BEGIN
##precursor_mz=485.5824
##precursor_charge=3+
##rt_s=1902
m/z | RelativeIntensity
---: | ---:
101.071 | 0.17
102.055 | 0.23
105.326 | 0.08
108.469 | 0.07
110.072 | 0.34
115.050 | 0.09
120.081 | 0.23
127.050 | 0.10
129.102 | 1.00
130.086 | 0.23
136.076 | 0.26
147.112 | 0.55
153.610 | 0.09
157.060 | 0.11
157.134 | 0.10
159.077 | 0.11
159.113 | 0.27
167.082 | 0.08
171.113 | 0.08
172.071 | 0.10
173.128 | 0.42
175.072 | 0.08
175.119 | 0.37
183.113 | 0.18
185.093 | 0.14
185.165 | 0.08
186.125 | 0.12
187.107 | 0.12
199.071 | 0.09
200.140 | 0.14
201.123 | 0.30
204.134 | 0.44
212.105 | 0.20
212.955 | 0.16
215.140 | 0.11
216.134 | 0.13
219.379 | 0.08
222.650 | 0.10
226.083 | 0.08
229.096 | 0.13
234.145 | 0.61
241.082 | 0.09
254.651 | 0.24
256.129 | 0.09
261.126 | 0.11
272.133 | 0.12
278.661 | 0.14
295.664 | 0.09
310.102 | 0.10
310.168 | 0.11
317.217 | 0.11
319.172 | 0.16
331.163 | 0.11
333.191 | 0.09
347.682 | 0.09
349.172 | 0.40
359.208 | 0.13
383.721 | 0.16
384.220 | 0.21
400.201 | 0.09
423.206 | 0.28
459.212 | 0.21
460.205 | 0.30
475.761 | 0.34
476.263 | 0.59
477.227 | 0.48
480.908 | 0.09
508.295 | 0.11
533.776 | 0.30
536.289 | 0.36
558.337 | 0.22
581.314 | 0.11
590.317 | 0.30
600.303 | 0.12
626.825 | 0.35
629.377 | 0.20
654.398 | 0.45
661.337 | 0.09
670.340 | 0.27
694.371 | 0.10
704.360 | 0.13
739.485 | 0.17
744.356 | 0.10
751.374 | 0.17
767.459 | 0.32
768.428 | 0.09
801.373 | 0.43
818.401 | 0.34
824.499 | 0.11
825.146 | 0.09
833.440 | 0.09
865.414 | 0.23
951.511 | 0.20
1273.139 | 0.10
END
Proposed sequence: KFM[Oxidation]ITGGNLQDSK (almost certain, 99%)
Chemical formula: C62H103N17O21S; Calculated mass: 1453.7235 Da; Error: +1.3 ppm; Intensity explained: 41%; Backbone bonds with an ion: 10 of 12; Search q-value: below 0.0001; From protein: Deoxyribonuclease TATDN1 (TATDN1, Q148G4); Protein positions: 46-58; Order not shown by the fragments: K1-M3
Interpreted peaks: Q immonium at 101.071, F immonium at 120.081, y1-H2O at 129.102, y1-NH3 at 130.086, y1 at 147.112, b3^2 at 212.105, y2-H2O at 216.134, y2 at 234.145, y5^2 at 295.664, b5-H2O^2 at 310.168, b5^2 at 319.172, y3-H2O at 331.163, b6^2 at 347.682, y3 at 349.172, b3-CH4SO at 359.208, b3 at 423.206, y4-H2O at 459.212, y4-NH3 at 460.205, y4 at 477.227, a4 at 508.295, b4 at 536.289, y5 at 590.317, b6 at 694.371, y6 at 704.360, y7-NH3 at 744.356, b7 at 751.374, y8-NH3 at 801.373, y8 at 818.401, b8 at 865.414

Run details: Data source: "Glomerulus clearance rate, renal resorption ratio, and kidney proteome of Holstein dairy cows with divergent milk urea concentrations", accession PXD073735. The sample analysed here came from Bos taurus. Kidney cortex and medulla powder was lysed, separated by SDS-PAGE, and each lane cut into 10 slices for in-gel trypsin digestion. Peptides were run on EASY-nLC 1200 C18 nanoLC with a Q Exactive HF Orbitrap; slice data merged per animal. Proteins were digested with trypsin. The instrument was Q Exactive HF.